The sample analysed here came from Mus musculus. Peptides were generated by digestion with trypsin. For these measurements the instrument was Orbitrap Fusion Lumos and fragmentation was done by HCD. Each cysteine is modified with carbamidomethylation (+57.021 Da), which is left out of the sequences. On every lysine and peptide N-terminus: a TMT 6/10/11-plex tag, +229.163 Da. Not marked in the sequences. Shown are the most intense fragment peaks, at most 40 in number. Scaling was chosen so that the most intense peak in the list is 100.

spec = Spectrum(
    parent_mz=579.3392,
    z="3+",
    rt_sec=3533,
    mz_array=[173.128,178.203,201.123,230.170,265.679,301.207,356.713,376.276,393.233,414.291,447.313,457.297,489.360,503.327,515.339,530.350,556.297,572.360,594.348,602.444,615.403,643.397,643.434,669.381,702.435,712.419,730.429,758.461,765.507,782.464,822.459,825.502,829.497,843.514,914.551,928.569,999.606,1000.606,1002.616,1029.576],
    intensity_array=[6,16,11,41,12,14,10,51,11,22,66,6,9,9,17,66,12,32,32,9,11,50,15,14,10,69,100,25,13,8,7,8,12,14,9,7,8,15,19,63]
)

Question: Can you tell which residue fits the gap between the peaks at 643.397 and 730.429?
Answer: With a residue mass of 87.032, serine (S) matches the gap of 87.032.

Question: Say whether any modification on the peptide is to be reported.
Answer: Yes. On the peptide: oxidation on M11.

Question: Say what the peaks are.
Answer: y(1) at 376.276, y(2) at 447.313, y(3) at 594.348, y(5) at 822.459, b(1) at 301.207, b(2) at 414.291, b(3) at 515.339, b(4) at 572.360, b(5) at 643.397, b(6) at 730.429, b(7) at 843.514, b(8) at 914.551, b(9) at 1029.576, y(3)-CH4SO at 530.350, y(4)-CH4SO at 643.434, y(5)-CH4SO at 758.461, y(6)-CH4SO at 829.497, b(6)-H2O at 712.419, b(7)-H2O at 825.502, a(5) at 615.403, a(6) at 702.435, SL-CO internal at 173.128, SL internal at 201.123, tag ion at 230.170

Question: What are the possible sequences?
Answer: AITGASLADIM(+15.99)AK
Confidence: 99%

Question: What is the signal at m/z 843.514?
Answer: Peak at m/z 843.514, assigned b(7): the first 7 residues (AITGASL), charge 1+.